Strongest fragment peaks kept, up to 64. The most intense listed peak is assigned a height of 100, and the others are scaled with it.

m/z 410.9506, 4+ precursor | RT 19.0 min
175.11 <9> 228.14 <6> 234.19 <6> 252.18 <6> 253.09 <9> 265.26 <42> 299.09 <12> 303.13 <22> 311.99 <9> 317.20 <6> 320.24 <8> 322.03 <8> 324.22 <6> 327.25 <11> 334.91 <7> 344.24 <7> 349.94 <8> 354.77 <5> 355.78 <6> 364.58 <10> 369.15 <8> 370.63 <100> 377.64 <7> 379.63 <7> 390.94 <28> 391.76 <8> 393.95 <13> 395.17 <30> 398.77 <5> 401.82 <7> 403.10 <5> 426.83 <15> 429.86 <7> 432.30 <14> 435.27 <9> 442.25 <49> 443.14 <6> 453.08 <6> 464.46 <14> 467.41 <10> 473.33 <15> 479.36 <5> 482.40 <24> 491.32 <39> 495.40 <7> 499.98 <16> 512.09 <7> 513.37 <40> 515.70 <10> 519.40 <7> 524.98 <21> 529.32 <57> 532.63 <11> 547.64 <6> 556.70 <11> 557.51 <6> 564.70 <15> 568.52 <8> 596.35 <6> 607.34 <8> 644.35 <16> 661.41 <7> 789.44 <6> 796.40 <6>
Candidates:
1) RAVDAM(ox)EAHDPEKR (very high, 99%)
Modified residues: oxidation on M6
Chemical formula: C66H109N23O24S
Mass error: -0.2 ppm
Explained intensity: 46%
Residues the ladder does not order: R1-A2, A8-H9
Interpreted peaks:
- y1+, 175.11
- b2+, 228.14
- y4++, 265.26
- y2+, 303.13
- b3+, 327.25
- b7++, 395.17
- y7++, 426.83
- y3+, 432.30
- b4+, 442.25
- b4+ isotope, 443.14
- y8-H2O++, 482.40
- y8++, 491.32
- b5+, 513.37
- y4+, 529.32
- b10++, 556.70
- y9++, 564.70
- y5+, 644.35
- b7+, 789.44

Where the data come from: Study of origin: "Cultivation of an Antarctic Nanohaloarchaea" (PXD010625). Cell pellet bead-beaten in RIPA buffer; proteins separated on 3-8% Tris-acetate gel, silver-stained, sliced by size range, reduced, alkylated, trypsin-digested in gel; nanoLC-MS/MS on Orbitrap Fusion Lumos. Sample details: run type: fraction series; organism: Candidatus Nanohaloarchaeum antarcticus with Halorubrum lacusprofundi (enrichment co-culture); material: cells (whole cell protein extract); extract: SDS-PAGE gel slice, in-gel trypsin digest; fraction: gel slice 95-175 kDa. The sample was digested using trypsin. Acquisition was done on Orbitrap Fusion Lumos. Fragment masses are of low resolution, good to about 0.5 m/z.